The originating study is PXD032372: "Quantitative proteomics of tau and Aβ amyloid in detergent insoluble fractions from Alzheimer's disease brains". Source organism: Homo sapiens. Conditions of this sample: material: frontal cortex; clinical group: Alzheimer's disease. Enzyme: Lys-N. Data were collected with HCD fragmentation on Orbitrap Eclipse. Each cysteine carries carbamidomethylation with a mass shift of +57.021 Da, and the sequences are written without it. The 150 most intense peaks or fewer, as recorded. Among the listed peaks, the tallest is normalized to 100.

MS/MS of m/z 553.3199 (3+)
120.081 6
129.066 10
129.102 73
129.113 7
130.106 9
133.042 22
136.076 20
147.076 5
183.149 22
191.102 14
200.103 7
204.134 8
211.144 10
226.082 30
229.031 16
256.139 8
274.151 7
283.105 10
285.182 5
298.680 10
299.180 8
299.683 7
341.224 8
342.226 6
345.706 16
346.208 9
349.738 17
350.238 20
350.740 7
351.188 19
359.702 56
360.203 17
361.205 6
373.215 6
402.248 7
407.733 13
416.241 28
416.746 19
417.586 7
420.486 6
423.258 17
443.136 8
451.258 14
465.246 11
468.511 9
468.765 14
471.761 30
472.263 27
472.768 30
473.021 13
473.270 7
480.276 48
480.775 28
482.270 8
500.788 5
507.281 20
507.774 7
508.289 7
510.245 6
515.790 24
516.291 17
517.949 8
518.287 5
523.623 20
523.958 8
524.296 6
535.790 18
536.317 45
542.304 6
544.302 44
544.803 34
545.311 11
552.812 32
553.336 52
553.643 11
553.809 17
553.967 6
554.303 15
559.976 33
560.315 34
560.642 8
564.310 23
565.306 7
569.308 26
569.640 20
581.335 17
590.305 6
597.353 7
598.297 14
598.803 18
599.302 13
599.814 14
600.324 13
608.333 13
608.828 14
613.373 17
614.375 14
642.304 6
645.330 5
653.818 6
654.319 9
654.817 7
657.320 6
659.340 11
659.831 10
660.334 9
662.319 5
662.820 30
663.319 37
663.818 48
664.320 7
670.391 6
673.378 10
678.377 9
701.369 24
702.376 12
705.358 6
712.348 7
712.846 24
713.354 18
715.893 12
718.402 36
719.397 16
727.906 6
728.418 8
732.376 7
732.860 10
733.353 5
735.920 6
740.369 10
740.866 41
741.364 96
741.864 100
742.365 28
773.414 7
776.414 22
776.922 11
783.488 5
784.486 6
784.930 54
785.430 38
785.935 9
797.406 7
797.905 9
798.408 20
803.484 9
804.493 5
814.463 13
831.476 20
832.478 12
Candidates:
* KVNEVERLIHHVKG 90%
Mods: none
Precursor error: -2.7 ppm
From protein: Amine oxidase [flavin-containing] B (MAOB, P27338)
Residues: 81-94
Explained peaks: imm. R 129.113, y2 204.134, b2-NH3 211.144, y6++ 345.706, y6++ 13C 346.208, y7++ 402.248, y9-NH3++ 536.317, y6-NH3 673.378, b11++ 678.377, y12++ 715.893, b12++ 727.906, y7 803.484, y7 13C 804.493